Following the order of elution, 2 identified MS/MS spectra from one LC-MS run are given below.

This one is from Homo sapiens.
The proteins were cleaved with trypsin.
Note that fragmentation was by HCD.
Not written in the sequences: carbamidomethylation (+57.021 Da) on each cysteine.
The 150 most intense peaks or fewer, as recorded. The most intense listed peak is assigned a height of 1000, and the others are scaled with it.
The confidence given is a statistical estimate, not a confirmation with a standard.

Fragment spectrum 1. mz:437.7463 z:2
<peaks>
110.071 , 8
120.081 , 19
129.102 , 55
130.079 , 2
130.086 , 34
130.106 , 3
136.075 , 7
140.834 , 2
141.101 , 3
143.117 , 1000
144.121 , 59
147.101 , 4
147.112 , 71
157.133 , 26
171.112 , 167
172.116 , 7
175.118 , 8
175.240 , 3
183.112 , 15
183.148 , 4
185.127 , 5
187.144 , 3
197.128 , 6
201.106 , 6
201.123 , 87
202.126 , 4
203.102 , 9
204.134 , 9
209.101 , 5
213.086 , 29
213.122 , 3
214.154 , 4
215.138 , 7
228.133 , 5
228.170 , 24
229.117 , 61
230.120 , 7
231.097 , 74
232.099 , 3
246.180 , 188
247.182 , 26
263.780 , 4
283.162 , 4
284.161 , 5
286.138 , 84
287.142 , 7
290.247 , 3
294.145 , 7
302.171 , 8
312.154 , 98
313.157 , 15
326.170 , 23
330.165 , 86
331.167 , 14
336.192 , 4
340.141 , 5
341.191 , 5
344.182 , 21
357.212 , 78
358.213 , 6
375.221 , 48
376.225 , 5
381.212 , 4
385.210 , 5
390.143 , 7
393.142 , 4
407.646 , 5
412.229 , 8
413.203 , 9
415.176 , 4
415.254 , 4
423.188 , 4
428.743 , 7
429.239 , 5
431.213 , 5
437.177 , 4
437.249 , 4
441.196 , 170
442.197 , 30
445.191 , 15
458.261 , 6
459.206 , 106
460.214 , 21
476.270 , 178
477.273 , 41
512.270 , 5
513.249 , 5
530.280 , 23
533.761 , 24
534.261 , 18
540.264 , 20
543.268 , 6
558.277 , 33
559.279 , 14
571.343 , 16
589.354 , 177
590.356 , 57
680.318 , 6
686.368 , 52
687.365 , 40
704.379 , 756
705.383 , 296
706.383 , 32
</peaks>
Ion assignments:
- 129.10: y1-18
- 130.09: y1-17
- 130.11: y1-18 13C
- 143.12: a2
- 144.12: a2 13C
- 147.11: y1
- 171.11: b2
- 172.12: b2 13C
- 187.14: internal LT-28
- 197.13: internal LT-18
- 201.12: internal ID-28
- 202.13: internal ID-28 13C
- 203.10: internal TQ(deam)-28
- 213.09: internal TQ(deam)-18
- 215.14: internal LT
- 228.17: y2-18
- 229.12: internal ID
- 230.12: internal ID 13C
- 231.10: internal TQ(deam)
- 232.10: internal TQ(deam) 13C
- 246.18: y2
- 247.18: y2 13C
- 286.14: b3
- 287.14: b3 13C
- 312.15: internal DLT-18
- 313.16: internal DLT-18 13C
- 330.17: internal DLT
- 331.17: internal DLT 13C
- 344.18: y6-17^2+
- 357.21: y3-18
- 358.21: y3-18 13C
- 375.22: y3
- 376.23: y3 13C
- 381.21: b4-18
- 428.74: precursor-18^2+
- 458.26: y4-18
- 459.21: internal DLTQ(deam)
- 460.21: internal DLTQ(deam) 13C
- 476.27: y4
- 477.27: y4 13C
- 571.34: y5-18
- 589.35: y5
- 590.36: y5 13C
- 686.37: y6-18
- 704.38: y6
- 705.38: y6 13C
- 706.38: y6 13C2
Shortlist:
1. GIDLTQ(deam)VK - secure, 99%
Precursor error: -3.1 ppm; Share of listed intensity explained: 86%; Source protein: Dihydrolipoyllysine-residue acetyltransferase component of pyruvate dehydrogenase complex, mitochondrial (DLAT, P10515); Neutral mass: 873.478 Da

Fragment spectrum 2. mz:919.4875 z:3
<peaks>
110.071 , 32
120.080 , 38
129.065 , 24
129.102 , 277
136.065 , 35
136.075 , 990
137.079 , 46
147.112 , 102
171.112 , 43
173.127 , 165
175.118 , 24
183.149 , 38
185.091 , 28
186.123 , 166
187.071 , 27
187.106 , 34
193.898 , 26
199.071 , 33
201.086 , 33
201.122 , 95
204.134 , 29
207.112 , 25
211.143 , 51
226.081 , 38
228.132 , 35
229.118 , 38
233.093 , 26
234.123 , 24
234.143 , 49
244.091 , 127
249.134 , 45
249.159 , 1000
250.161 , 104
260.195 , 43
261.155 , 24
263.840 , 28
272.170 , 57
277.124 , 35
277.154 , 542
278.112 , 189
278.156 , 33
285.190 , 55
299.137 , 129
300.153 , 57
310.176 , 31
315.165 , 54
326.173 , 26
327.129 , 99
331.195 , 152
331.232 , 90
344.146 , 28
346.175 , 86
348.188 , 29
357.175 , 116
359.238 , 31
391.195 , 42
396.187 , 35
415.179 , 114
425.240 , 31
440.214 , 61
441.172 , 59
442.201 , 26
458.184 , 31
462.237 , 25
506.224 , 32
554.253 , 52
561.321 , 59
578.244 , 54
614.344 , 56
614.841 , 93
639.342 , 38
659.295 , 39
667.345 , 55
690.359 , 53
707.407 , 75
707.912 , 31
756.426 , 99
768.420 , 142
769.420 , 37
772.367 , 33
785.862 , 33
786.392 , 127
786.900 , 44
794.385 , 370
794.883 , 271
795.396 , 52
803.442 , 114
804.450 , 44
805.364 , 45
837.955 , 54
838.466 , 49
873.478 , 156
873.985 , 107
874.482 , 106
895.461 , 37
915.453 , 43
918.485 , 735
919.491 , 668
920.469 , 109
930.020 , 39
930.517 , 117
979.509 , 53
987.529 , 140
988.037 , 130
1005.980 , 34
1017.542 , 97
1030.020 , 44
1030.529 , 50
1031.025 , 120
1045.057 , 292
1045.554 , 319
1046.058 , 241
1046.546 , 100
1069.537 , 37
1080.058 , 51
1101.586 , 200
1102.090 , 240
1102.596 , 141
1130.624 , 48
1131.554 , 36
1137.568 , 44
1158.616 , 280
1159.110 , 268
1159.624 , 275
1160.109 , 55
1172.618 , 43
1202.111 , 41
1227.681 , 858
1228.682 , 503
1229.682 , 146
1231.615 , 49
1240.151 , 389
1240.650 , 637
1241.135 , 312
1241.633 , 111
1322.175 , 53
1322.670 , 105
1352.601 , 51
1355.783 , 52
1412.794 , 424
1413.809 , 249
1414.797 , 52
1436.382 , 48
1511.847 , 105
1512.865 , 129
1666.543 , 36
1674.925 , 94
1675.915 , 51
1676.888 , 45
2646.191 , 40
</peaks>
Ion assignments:
- 129.10: y1-18
- 136.08: immonium Y
- 137.08: immonium Y 13C
- 147.11: y1
- 183.15: internal PL-28
- 186.12: internal GK
- 201.09: internal EA
- 201.12: internal LD-28
- 211.14: internal PL
- 228.13: internal NL
- 229.12: internal LD
- 249.16: a2
- 250.16: a2 13C
- 260.20: y2
- 277.15: b2
- 278.11: internal YN
- 278.16: b2 13C
- 285.19: internal VGK
- 300.15: internal DIA
- 331.23: y3
- 344.15: internal LDD
- 348.19: internal IAY
- 391.20: internal YNL
- 415.18: internal DDIA
- 425.24: internal PLVD
- 440.21: b3
- 441.17: internal YYN
- 458.18: internal NLDD
- 506.22: internal YNLD
- 554.25: b4
- 561.32: y5
- 614.34: y11^2+
- 614.84: y11^2+ 13C
- 639.34: a5
- 667.35: b5
- 690.36: y6
- 756.43: y14^2+
- 803.44: y7
- 804.45: y7 13C
- 837.96: y15^2+
- 873.48: y16^2+
- 873.99: y16^2+ 13C
- 874.48: y16^2+ 13C2
- 930.02: y17^2+
- 930.52: y17^2+ 13C
- 987.53: y18^2+
- 988.04: y18^2+ 13C
- 1017.54: y9
- 1045.06: y19^2+
- 1045.55: y19^2+ 13C
- 1046.06: y19^2+ 13C2
- 1101.59: y20^2+
- 1102.09: y20^2+ 13C
- 1102.60: y20^2+ 13C2
- 1130.62: y10
- 1158.62: y21^2+
- 1159.11: y21^2+ 13C
- 1227.68: y11
- 1228.68: y11 13C
- 1229.68: y11 13C2
- 1231.62: y22-17^2+
- 1240.15: y22^2+
- 1240.65: y22^2+ 13C
- 1355.78: y12
- 1412.79: y13
- 1413.81: y13 13C
- 1511.85: y14
- 1674.93: y15
- 1675.92: y15 13C
Shortlist:
1. LYYNLDDIAYVGKPLVDIETEALK with an M+1 precursor - probable, 90%
Share of listed intensity explained: 63%; Source protein: Lipoamide acyltransferase component of branched-chain alpha-keto acid dehydrogenase complex, mitochondrial (DBT, P11182); Neutral mass: 2755.441 Da (M+1 peak)